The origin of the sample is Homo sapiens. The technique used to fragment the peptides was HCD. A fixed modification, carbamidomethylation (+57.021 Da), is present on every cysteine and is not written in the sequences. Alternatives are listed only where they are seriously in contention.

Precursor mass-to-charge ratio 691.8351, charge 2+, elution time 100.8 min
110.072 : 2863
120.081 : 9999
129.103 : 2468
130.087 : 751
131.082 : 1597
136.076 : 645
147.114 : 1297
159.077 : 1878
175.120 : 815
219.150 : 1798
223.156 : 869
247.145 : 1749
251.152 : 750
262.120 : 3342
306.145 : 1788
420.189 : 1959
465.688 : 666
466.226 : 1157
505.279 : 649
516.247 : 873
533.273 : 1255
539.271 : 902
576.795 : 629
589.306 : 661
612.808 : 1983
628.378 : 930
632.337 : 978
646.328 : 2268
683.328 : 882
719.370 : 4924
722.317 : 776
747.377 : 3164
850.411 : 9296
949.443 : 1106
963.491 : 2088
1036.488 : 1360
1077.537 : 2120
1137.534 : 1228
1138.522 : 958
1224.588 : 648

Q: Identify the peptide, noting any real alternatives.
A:
1. SAFNIMSAEREK [0.90]

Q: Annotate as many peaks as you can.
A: immonium F 120.081, y1-18 129.103, y1-17 130.087, a2 131.082, y1 147.114, b2 159.077, int. FN 262.120, b3 306.145, b4 420.189, a5 505.279, b5-17 516.247, b5 533.273, y9^2 539.271, y10^2 612.808, y5 632.337, parent-17^2 683.328, y6 719.370, y7 850.411, y8 963.491, y9 1077.537

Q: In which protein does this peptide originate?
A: Oxysterol-binding protein-related protein 3 (OSBPL3, Q9H4L5), residues 349 to 360.

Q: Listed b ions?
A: b2, b3, b4 and b5.